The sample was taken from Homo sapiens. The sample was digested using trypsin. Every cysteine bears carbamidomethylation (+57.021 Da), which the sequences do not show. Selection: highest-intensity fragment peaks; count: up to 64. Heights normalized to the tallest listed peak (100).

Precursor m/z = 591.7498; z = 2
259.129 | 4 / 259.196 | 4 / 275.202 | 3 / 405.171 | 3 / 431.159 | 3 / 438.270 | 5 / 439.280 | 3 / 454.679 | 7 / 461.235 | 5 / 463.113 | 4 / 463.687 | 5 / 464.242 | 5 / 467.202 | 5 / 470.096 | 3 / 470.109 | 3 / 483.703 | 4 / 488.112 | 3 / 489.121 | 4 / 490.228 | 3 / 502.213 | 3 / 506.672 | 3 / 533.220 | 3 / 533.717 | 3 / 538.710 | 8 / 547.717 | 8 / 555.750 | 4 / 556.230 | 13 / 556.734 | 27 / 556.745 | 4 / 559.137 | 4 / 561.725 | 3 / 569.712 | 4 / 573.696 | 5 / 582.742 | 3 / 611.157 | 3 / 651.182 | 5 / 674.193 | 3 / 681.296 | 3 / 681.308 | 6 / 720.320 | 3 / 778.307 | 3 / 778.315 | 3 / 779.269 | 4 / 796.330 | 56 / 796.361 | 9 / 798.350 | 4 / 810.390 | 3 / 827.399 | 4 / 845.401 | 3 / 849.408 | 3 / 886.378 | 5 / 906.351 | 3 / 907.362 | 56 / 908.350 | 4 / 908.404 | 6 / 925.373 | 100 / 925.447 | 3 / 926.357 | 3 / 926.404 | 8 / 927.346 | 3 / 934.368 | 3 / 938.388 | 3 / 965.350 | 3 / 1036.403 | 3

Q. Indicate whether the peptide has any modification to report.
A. Yes, the peptide has phosphorylation on Y5.

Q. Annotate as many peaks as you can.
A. 275.202 y2+, 438.270 y3+, 681.296 y4+, 796.330 y5+, 925.373 y6+, 556.230 y7++, 778.315 y5-H2O+, 907.362 y6-H2O+, 908.350 y6-NH3+, 454.679 y6-NH3++, 547.717 y7-NH3++, 582.742 precursor-H2O++, 431.159 int. WED

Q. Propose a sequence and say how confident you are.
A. {"AWEDY[+79.9663]YKK": 0.95}

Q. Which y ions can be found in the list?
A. y2, y3, y4, y5, y6 and y7.

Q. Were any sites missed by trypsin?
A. After K7; 1 in total.

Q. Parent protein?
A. Far upstream element-binding protein 3 (FUBP3, Q96I24), residues 519 to 526.